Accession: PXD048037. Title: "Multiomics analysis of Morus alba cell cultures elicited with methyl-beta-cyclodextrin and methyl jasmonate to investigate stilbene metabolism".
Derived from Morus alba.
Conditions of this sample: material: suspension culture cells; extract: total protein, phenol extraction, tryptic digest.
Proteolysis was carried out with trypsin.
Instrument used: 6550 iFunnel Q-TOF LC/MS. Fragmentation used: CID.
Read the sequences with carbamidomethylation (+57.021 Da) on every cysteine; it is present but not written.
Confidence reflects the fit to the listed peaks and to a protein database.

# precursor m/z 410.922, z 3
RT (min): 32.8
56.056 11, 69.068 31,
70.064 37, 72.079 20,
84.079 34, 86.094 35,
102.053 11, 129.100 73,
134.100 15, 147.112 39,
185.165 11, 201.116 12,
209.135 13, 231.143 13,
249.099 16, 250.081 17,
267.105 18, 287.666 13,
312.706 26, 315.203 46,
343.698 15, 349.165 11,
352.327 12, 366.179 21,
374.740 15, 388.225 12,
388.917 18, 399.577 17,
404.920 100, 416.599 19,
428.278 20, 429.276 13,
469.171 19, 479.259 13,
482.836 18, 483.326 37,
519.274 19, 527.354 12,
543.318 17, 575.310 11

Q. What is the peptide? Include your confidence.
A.
1. EHVIKPVIPAK - 99%

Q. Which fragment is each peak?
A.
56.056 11 ?, 69.068 31 ?,
70.064 37 imm. P, 72.079 20 imm. V,
84.079 34 imm. K-NH3, 86.094 35 imm. L/I,
102.053 11 a1, 129.100 73 y1-H2O,
134.100 15 ?, 147.112 39 y1,
185.165 11 ?, 201.116 12 ?,
209.135 13 ?, 231.143 13 ?,
249.099 16 b2-H2O, 250.081 17 ?,
267.105 18 b2, 287.666 13 ?,
312.706 26 y6(2+), 315.203 46 y3,
343.698 15 b6-H2O(2+), 349.165 11 ?,
352.327 12 ?, 366.179 21 b3,
374.740 15 ?, 388.225 12 ?,
388.917 18 ?, 399.577 17 ?,
404.920 100 precursor-H2O(3+), 416.599 19 ?,
428.278 20 y4, 429.276 13 ?,
469.171 19 ?, 479.259 13 b4,
482.836 18 y9(2+), 483.326 37 ?,
519.274 19 ?, 527.354 12 y5,
543.318 17 ?, 575.310 11 ?

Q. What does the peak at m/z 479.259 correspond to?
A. The identity of the m/z 479.259 peak is b4: the first 4 residues (EHVI), charge 1+.

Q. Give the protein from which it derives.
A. S-adenosylmethionine synthase (L484_022555, W9R8A3, Morus notabilis), residues 212 to 222.